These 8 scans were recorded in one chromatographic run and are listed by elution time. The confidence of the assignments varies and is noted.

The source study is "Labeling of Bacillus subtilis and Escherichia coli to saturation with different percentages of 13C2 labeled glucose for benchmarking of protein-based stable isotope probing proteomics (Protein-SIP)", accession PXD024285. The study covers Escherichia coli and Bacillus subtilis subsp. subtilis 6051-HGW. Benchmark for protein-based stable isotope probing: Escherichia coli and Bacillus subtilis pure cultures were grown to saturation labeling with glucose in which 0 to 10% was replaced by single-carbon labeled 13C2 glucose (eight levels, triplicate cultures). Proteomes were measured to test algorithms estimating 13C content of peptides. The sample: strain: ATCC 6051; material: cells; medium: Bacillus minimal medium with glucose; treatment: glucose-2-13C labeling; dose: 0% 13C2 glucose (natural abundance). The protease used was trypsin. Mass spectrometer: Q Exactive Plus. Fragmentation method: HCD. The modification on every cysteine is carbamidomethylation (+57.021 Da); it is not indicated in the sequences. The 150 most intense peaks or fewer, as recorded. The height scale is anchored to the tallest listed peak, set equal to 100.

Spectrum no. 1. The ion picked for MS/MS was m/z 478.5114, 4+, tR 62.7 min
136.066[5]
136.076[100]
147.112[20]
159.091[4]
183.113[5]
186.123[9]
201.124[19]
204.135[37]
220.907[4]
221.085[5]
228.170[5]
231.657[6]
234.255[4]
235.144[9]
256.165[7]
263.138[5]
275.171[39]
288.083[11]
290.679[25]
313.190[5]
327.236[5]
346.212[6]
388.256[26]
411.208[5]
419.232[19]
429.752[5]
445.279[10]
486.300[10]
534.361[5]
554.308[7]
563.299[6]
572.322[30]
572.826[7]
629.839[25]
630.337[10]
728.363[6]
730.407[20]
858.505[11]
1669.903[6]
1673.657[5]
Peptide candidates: {"VKVYYN(+0.98)GDIKENVLAGK": "90%"}
Calculated monoisotopic mass: 1910.0149 Da | Source protein: Ketol-acid reductoisomerase (NADP(+)) (ilvC, P37253) | Location: 2-18
Labelled peaks:
imm. Y: 136.076
y1: 147.112
y2-H2O: 186.123
y2: 204.135
b2: 228.170
internal-VY-CO: 235.144
internal-VY: 263.138
y3: 275.171
internal-N(+0.98)GD: 288.083
b3: 327.236
y4: 388.256
y8^2+: 429.752
y9^2+: 486.300
y11^2+: 572.322
y11^2+ isotope: 572.826
y12^2+: 629.839
y12^2+ isotope: 630.337
y7: 730.407
y8: 858.505

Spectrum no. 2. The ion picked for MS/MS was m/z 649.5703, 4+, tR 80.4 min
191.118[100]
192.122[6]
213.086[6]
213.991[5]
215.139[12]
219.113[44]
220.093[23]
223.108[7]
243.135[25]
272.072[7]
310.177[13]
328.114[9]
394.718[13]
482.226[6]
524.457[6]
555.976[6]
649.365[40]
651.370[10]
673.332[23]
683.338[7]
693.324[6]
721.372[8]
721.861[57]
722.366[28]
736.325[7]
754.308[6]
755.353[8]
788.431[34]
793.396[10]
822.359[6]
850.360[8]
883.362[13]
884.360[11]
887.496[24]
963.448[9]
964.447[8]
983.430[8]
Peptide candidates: {"AFIESYKEANPN(+0.98)DEVVHIDLYK": "80%", "something unlisted": "20%"}
Labelled peaks:
a2: 191.118
a2 isotope: 192.122
internal-PN(+0.98): 213.086
internal-IE-CO: 215.139
b2: 219.113
internal-IE: 243.135
y2: 310.177
internal-PN(+0.98)D: 328.114
y6^2+: 394.718
y5: 651.370
y11^2+: 673.332
y17^3+: 683.338
b6-H2O: 693.324
y12^2+: 721.861
y12^2+ isotope: 722.366
y19^3+: 755.353
y6: 788.431
y7: 887.496

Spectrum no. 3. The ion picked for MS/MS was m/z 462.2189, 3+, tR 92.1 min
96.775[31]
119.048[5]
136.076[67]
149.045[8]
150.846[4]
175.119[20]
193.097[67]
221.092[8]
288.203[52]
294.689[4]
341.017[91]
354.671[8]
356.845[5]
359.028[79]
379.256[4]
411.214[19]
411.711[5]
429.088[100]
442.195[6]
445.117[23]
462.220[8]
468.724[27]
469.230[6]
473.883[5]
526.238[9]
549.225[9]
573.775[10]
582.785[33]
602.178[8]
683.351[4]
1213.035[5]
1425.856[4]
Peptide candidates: {"GYLDDIPVADIR, carrying a calcium ion in place of two protons (+37.947 Da) at an undetermined site": "90%"}
Source protein: ATP synthase subunit alpha (atpA, P37808) | Location: 443-454
Labelled peaks:
imm. Y: 136.076
y1: 175.119
a2: 193.097
b2: 221.092
y2: 288.203
y6^2+: 354.671
y7^2+: 411.214
prec^3+: 462.220
y8^2+: 468.724
y8^2+ isotope: 469.230
y9^2+: 526.238
y10-H2O^2+: 573.775
y10^2+: 582.785

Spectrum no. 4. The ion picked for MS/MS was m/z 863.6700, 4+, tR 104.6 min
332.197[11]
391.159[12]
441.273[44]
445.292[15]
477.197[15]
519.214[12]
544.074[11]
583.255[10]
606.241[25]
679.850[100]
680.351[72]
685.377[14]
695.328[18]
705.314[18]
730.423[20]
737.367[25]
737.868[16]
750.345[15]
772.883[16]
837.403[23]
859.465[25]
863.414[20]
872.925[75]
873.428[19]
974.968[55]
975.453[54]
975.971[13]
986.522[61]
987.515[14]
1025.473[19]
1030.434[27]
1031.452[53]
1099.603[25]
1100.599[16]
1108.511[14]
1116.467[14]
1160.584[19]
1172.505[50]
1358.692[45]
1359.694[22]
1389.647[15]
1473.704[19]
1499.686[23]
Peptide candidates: {"SPYEEVLKEAQDLGFAEADPTSDVEGLDAARK via the M+1 peak": "90%"}
Calculated monoisotopic mass: 3449.6474 Da | Source protein: Homoserine dehydrogenase (hom, P19582) | Location: 174-205
Labelled peaks:
y4: 445.292
b4: 477.197
b5: 606.241
y13^2+: 679.850
y13^2+ isotope: 680.351
b12^2+: 695.328
b6: 705.314
y7: 730.423
y14^2+: 737.367
y14^2+ isotope: 737.868
y15^2+: 772.883
y16^2+: 837.403
y8: 859.465
prec^4+: 863.414
y17^2+: 872.925
y17^2+ isotope: 873.428
y19^2+: 974.968
y11: 1160.584
y13: 1358.692
y13 isotope: 1359.694
b12: 1389.647
y14: 1473.704

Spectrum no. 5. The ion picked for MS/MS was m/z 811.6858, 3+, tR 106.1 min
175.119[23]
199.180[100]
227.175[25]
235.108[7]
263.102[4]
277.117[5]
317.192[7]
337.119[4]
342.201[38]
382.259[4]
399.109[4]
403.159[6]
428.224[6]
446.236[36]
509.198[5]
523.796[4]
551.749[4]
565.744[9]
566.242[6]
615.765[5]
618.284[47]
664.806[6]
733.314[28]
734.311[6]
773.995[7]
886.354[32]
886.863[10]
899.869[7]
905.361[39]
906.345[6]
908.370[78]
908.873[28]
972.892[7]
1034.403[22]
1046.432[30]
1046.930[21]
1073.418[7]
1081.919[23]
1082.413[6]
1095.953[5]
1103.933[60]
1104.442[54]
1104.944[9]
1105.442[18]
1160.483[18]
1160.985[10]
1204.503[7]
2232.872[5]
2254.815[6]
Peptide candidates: {"ILDFEPTFEVVAEGDDGDEAAR and a calcium ion in place of two protons (+37.947 Da), position not fixed by the fragments": "90%"}
Source protein: Transcriptional regulatory protein DegU (degU, P13800) | Location: 22-43
Labelled peaks:
y1: 175.119
a2: 199.180
b2: 227.175
internal-DF-CO: 235.108
internal-DF: 263.102
internal-FE: 277.117
y3: 317.192
b3: 342.201
y4-H2O: 428.224
y4: 446.236
y6: 618.284
y7: 733.314
y7 isotope: 734.311
y21^3+: 773.995
y9: 905.361
y17^2+: 908.370
y17^2+ isotope: 908.873
y18^2+: 972.892
y10: 1034.403
y19^2+: 1046.432
y19^2+ isotope: 1046.930
y20^2+: 1103.933
y20^2+ isotope: 1104.442
y20^2+ 2nd isotope: 1104.944
y20^2+ 3rd isotope: 1105.442
y21^2+: 1160.483
y21^2+ isotope: 1160.985
y12: 1204.503

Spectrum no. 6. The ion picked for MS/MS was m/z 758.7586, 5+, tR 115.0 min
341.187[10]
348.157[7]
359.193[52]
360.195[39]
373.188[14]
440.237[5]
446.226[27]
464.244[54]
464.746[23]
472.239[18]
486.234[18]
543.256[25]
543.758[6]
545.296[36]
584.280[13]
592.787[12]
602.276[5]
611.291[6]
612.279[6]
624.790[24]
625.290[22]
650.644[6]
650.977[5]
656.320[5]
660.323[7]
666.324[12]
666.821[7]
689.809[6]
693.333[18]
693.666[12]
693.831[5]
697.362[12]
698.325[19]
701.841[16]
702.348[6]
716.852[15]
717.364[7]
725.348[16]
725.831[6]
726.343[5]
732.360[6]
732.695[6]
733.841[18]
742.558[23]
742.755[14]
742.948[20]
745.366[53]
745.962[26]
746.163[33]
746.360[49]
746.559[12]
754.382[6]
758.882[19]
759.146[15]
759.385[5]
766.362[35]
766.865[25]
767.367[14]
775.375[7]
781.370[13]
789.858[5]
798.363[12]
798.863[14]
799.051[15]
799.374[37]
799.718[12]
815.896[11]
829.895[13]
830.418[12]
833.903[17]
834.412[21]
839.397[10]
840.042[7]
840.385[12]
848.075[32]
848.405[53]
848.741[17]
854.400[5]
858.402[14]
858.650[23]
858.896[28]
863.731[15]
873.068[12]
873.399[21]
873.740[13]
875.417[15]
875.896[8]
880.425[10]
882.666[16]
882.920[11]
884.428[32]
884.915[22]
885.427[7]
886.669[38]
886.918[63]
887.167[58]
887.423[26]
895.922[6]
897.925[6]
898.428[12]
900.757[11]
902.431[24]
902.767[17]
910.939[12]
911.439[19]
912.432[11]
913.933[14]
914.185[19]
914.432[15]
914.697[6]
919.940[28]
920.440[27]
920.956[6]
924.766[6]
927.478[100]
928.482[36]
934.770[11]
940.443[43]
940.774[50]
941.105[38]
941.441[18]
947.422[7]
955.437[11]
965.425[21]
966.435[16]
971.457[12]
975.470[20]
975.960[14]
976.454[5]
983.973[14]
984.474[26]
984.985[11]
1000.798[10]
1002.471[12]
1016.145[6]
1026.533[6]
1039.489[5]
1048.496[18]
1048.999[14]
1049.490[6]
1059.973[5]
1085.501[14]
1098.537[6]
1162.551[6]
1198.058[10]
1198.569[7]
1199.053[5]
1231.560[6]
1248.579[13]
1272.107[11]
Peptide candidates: no confident match

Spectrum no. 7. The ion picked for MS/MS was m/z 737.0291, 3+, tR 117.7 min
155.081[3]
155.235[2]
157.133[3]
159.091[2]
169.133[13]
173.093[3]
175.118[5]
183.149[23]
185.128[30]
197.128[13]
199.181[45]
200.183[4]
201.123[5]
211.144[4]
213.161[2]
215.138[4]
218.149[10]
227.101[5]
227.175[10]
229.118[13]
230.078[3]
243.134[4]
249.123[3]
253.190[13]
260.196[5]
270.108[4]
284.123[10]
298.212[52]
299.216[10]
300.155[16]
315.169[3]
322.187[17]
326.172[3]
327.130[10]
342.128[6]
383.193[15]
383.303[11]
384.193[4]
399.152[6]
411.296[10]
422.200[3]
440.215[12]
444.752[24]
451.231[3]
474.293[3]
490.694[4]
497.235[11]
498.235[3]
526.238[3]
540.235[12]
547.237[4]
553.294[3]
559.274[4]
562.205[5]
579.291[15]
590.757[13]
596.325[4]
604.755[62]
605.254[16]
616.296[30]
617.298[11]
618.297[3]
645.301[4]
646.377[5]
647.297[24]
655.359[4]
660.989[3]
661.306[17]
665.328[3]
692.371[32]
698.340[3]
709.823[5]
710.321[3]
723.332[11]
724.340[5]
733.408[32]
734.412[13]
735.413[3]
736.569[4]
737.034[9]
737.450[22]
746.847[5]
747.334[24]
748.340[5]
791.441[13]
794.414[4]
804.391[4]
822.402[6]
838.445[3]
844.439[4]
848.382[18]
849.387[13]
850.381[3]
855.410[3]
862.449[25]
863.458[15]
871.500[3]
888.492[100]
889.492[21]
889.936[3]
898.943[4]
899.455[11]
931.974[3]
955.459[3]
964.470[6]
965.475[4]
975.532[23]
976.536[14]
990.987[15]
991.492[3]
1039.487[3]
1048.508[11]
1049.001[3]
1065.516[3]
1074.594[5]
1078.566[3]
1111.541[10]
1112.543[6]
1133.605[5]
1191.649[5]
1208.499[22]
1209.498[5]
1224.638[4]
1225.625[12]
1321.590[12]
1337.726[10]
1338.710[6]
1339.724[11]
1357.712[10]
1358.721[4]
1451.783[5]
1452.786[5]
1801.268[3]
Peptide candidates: {"IDALQEELEEIPVIQEFR, carrying a calcium ion in place of two protons (+37.947 Da) at an undetermined site": "90%"}
Source protein: Uncharacterized protein YmcA (ymcA, O31779) | Location: 75-92
Labelled peaks:
y1: 175.118
a2: 201.123
b2: 229.118
b3: 300.155
y2: 322.187
y7^2+: 444.752
y3: 451.231
y4: 579.291
y16^3+: 660.989
y5: 692.371
y6: 791.441
y7: 888.492
y7 isotope: 889.492
y15^2+: 955.459
y16^2+: 990.987
y16^2+ isotope: 991.492
y17-H2O^2+: 1039.487
y17^2+: 1048.508
y17^2+ isotope: 1049.001
b10: 1208.499
b10 isotope: 1209.498
b11: 1321.590

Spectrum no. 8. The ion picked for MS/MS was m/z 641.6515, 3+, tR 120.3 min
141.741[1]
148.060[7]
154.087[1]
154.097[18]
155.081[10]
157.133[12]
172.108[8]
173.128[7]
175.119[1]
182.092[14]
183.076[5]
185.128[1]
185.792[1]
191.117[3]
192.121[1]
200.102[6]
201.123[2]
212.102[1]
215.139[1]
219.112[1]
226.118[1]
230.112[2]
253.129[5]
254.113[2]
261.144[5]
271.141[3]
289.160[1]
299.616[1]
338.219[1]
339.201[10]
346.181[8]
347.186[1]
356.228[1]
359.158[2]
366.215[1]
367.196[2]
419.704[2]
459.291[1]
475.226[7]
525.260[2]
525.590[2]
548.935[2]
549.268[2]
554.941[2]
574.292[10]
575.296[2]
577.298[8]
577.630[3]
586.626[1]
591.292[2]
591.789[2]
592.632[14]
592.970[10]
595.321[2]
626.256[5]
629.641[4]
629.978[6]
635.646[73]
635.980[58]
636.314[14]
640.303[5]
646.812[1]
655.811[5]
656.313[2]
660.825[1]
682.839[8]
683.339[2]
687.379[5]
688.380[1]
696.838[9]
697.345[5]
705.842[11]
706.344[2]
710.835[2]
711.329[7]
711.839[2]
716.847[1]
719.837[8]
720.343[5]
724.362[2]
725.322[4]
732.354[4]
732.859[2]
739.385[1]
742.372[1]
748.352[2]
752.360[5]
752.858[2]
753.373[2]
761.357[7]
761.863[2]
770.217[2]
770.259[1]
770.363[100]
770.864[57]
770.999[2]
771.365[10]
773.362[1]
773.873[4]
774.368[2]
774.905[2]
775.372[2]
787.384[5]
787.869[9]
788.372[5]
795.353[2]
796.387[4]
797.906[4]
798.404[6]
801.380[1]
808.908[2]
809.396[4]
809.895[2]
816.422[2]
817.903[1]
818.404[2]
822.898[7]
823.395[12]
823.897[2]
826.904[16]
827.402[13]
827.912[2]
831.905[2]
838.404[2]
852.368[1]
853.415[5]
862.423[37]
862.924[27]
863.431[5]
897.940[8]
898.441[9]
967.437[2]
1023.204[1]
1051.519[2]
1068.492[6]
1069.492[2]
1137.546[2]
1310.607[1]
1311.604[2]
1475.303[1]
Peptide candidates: unassigned